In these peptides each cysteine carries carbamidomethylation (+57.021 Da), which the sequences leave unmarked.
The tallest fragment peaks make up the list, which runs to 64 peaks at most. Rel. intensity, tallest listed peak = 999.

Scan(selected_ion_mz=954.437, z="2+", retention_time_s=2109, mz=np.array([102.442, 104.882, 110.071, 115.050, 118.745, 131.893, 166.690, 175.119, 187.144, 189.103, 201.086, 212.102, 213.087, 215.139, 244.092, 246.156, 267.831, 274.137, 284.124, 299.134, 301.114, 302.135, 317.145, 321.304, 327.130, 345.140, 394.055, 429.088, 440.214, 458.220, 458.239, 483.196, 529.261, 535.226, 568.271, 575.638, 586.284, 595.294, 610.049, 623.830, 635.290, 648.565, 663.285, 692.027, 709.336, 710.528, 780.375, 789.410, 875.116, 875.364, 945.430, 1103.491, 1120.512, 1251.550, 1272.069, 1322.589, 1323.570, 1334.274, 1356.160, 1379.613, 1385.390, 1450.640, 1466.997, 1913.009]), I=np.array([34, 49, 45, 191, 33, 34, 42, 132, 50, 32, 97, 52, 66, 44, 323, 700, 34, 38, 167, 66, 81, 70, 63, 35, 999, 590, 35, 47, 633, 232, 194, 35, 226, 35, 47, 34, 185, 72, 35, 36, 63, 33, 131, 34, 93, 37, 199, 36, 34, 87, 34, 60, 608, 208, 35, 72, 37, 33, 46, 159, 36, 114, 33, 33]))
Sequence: [+43.0058]-AETLAGAMPNEAGGHPDAR
Estimated probability: 0.99
Chemical formula: C77H122N26O29S; Source protein: FH1/FH2 domain-containing protein 1 (FHOD1, Q9Y613); Location: 463-481; Measured neutral mass: 1906.859 Da; Order not fixed by the main ion series: P9-E11, P16-D17
Fragment assignments:
- 175.119: y1 +R
- 246.156: y2 +A
- 458.239: y4 +PD
- 595.294: y5 +H
- 709.336: y7 +GG
- 780.375: y8 +A
- 1120.512: y11 +PNE
- 1251.550: y12 +M
- 1322.589: y13 +A
- 1379.613: y14 +G
- 115.050: b1 +[+43.0058]-A
- 244.092: b2 +E
- 345.140: b3 +T
- 458.220: b4 +L
- 529.261: b5 +A
- 586.284: b6 +G
- 1450.640: b15
- 635.290: y6-NH3
- 1103.491: y11-NH3
- 327.130: b3-H2O
- 440.214: b4-H2O
- 568.271: b6-H2O
- 317.145: a3
- 945.430: prec-H2O^2
- 187.144: int. TL-CO
- 201.086: int. EA
- 212.102: int. PN
- 213.087: int. PD
- 215.139: int. TL
- 284.124: int. PDA
- 110.071: imm(H)

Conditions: The sample originates from Homo sapiens. Sample conditions: clinical group: histologically normal; time: adult; material: platelets; extract: basic reversed-phase peptide fractionation; method: basic reversed-phase fractionation, LTQ Orbitrap Velos; fraction: 19. Proteins were subjected to digestion with trypsin. Fragmentation type: HCD.